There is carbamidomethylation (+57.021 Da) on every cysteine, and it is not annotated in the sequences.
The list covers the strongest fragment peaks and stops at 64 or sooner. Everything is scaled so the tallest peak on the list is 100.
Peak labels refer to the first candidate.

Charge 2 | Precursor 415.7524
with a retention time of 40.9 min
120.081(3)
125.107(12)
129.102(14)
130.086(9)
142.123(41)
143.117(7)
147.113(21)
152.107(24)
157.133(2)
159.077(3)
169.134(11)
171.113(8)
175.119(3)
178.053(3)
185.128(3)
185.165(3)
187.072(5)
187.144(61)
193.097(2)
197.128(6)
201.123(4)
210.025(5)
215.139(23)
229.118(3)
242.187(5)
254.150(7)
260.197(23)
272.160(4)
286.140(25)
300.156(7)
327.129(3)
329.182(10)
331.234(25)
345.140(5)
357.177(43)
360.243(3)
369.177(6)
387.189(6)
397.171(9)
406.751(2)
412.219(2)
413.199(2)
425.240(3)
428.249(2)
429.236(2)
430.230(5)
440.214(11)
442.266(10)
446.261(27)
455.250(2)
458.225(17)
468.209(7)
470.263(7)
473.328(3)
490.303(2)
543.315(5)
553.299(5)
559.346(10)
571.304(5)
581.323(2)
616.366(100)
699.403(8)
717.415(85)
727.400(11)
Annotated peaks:
  147.11 y1+ +K
  260.20 y2+ +L
  331.23 y3+ +A
  446.26 y4+ +D
  559.35 y5+ +I
  616.37 y6+ +G
  717.42 y7+ +T
  215.14 b2+ +LT
  272.16 b3+ +G
  571.30 b6+ +IDA
  129.10 y1-H2O+
  130.09 y1-NH3+
  242.19 y2-H2O+
  428.25 y4-H2O+
  429.24 y4-NH3+
  699.40 y7-H2O+
  197.13 b2-H2O+
  254.15 b3-H2O+
  553.30 b6-H2O+
  187.14 a2+
  543.32 a6+
  406.75 precursor-H2O++
  143.12 internal GI-CO
  157.13 internal AL-CO
  159.08 internal TG
  171.11 internal GI
  185.13 internal AL
  187.07 internal DA
  201.12 internal ID-CO
  229.12 internal ID
  286.14 internal GID
  300.16 internal IDA
  357.18 internal GIDA
  387.19 internal TGID
Proposed peptide: LTGIDALK, secure
PTMs: none
Mass error: -0.8 ppm
Share of listed intensity explained: 71%
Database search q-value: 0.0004
Stretches of unproven order: none

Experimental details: Enzyme used for proteolysis: trypsin. Tandem mass spectra were obtained on Q Exactive by means of HCD fragmentation.